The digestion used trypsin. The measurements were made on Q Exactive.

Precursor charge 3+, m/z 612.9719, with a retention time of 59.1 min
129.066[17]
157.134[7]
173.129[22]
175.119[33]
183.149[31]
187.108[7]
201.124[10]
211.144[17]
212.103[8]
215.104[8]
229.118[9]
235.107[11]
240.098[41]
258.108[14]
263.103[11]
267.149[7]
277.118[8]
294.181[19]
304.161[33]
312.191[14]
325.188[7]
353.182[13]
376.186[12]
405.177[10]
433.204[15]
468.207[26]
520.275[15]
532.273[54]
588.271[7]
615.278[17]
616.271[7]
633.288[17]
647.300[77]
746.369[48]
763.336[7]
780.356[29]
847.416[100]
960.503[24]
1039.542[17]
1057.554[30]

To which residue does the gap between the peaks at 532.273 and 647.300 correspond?
The step is 115.027; aspartate (D) has residue mass 115.027 and matches it.

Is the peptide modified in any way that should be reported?
No.

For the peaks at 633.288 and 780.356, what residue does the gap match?
Gap 147.068: phenylalanine (F), residue mass 147.068.

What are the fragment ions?
175.119: y1+ +R | 304.161: y2+ +E | 433.204: y3+ +E | 532.273: y4+ +V | 647.300: y5+ +D | 746.369: y6+ +V | 847.416: y7+ +T | 960.503: y8+ +L | 1057.554: y9+ +P | 258.108: b2+ +EQ | 633.288: b5+ +LDF | 780.356: b6+ +F | 1039.542: y9-H2O+ | 520.275: y9-H2O++ | 240.098: b2-H2O+ | 353.182: b3-H2O+ | 468.207: b4-H2O+ | 615.278: b5-H2O+ | 763.336: b6-NH3+ | 173.129: int. TV-CO | 183.149: int. PL-CO | 187.108: int. VD-CO | 201.124: int. TV | 211.144: int. PL | 215.104: int. VD | 229.118: int. LD | 235.107: int. DF-CO | 263.103: int. DF | 294.181: int. PLT-H2O | 312.191: int. PLT | 376.186: int. LDF

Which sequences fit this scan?
EQLDFFPLTVDVEER, 99%

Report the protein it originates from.
Polyribonucleotide nucleotidyltransferase (pnp, Q0RDT1), residues 57 to 71.

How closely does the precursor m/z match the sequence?
The mass error is -0.1 ppm, as the calculated m/z is 612.9720.